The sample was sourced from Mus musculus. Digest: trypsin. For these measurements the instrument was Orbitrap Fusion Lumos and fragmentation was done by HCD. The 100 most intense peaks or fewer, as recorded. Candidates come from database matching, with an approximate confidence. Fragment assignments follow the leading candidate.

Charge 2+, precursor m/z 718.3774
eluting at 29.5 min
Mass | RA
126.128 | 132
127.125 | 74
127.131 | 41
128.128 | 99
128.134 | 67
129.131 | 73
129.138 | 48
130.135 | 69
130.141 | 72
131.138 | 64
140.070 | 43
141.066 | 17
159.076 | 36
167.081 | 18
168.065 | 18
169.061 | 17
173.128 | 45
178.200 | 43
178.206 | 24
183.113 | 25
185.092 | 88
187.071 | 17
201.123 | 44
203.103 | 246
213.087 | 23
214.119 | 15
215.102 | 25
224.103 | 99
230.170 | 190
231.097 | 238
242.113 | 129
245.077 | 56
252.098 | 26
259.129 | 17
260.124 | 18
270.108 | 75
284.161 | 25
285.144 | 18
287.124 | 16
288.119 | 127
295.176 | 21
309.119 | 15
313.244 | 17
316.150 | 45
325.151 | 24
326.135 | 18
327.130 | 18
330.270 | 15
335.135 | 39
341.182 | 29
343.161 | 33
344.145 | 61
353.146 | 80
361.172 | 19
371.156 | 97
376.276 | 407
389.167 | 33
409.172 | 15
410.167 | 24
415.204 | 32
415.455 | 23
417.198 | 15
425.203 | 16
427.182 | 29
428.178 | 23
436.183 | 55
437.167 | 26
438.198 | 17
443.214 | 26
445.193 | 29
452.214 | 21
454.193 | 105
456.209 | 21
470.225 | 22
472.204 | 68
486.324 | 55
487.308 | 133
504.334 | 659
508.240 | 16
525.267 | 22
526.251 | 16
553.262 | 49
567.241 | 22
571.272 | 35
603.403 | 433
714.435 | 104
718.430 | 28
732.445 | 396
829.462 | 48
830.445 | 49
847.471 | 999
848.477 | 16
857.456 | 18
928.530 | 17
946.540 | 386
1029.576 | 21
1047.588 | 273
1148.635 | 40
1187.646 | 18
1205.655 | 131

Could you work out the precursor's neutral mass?
Result 1434.740 Da; calc: (m/z − 1.00728) × 2.

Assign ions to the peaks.
- y1, 376.276
- y2, 504.334
- y3, 603.403
- y4, 732.445
- y5, 847.471
- y6, 946.540
- y7, 1047.588
- y8, 1148.635
- y9, 1205.655
- b2, 231.097
- b3, 288.119
- b4, 389.167
- y2-H2O, 486.324
- y2-NH3, 487.308
- y4-H2O, 714.435
- y5-H2O, 829.462
- y5-NH3, 830.445
- y6-H2O, 928.530
- y7-H2O, 1029.576
- y9-H2O, 1187.646
- b2-H2O, 213.087
- b3-H2O, 270.108
- b4-H2O, 371.156
- b5-H2O, 472.204
- b6-H2O, 571.272
- a2, 203.103
- a3, 260.124
- a4, 361.172
- int GT-H2O, 141.066
- int GT, 159.076
- int EG-H2O, 169.061
- int TV-CO, 173.128
- int TV-H2O, 183.113
- int EG, 187.071
- int TV, 201.123
- int VD, 215.102
- int DE, 245.077
- int TVD, 316.150
- int VDE-H2O, 326.135
- int VDE, 344.145
- int TTVD, 417.198
- int VDEV, 443.214
- int TVDE, 445.193
- cleaved tag, 230.170
- reporter ion, 126.128
- reporter ion, 127.125
- reporter ion, 127.131
- reporter ion, 128.128
- reporter ion, 128.134
- reporter ion, 129.131
- reporter ion, 129.138
- reporter ion, 130.135
- reporter ion, 130.141
- reporter ion, 131.138
- y5 iso1, 848.477

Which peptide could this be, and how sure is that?
TEGTTVDEVQK[+229.1629] (0.99)

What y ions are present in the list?
y1, y2, y3, y4, y5, y6, y7, y8 and y9.